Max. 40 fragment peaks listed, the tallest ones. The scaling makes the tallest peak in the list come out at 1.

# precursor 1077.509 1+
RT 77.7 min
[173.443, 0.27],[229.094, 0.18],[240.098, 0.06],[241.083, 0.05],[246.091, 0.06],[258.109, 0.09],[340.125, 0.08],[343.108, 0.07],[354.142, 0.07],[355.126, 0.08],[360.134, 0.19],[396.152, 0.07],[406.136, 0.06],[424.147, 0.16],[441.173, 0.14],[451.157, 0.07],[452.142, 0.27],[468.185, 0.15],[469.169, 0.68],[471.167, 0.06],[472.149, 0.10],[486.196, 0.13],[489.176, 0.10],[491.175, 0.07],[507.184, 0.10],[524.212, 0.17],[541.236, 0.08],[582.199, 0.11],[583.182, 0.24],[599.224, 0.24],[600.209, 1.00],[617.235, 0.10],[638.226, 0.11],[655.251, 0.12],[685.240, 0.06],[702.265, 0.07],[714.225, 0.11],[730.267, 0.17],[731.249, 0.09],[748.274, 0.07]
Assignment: QENNMMVLV
Reliability: almost certain
Modifications: none; Molecular formula: C44H76N12O15S2; Cleavages seen: 4 of 8; Organism: Homo sapiens; Measured neutral mass: 1076.502 Da
Peak annotations: {"NN internal": 229.094, "NM internal": 246.091, "b2+": 258.109, "NNM internal": 360.134, "b4-H2O+": 468.185, "b4-NH3+": 469.169, "b4+": 486.196, "ENNM internal": 489.176, "NNMM internal": 491.175, "b5-H2O+": 599.224, "b5-NH3+": 600.209, "b5+": 617.235, "b6-H2O+": 730.267, "b6-NH3+": 731.249, "b6+": 748.274}

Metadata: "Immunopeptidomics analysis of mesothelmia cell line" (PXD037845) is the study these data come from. The material is from Homo sapiens. The workflow contained no protease digestion step. Note that the instrument was Orbitrap Fusion.